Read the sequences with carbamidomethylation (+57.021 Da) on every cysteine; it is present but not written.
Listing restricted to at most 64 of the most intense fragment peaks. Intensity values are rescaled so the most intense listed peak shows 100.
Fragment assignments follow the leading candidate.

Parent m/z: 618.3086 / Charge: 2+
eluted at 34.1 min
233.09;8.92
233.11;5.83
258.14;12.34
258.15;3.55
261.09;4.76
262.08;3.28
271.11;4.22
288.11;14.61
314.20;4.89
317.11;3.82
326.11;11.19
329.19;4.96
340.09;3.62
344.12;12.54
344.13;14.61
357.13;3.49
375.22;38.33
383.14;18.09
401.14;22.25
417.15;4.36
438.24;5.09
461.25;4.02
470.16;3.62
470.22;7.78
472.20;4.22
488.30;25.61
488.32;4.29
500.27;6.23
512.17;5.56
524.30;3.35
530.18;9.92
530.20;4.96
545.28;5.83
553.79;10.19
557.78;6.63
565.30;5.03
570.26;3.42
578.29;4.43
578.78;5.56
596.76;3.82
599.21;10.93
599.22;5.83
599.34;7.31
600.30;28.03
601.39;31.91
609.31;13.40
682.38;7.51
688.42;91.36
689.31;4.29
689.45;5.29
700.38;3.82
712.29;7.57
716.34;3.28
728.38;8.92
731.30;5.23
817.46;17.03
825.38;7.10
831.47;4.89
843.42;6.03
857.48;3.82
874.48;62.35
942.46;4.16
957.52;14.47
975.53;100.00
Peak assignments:
375.22	y3 +VEK
488.30	y4 +L
601.39	y5 +L
688.42	y6 +S
817.46	y7 +E
874.48	y8 +G
975.53	y9 +T
553.79	y10^2 +M
261.09	b2 +EM
258.15	y2-H2O
957.52	y9-H2O
545.28	y10-NH3^2
344.12	b3-H2O
401.14	b4-H2O
530.18	b5-H2O
942.46	b9-H2O
233.09	a2
609.31	p-H2O^2
314.20	SLL internal
Best candidate: EMTGESLLVEK (0.99)
Modifications: none
Molecular formula: C52H90N12O20S
Theoretical neutral mass: 1234.6115 Da
Error: -7.2 ppm
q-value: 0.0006
Neutral mass: 1234.603 Da

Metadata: Proteins were cut into peptides with trypsin.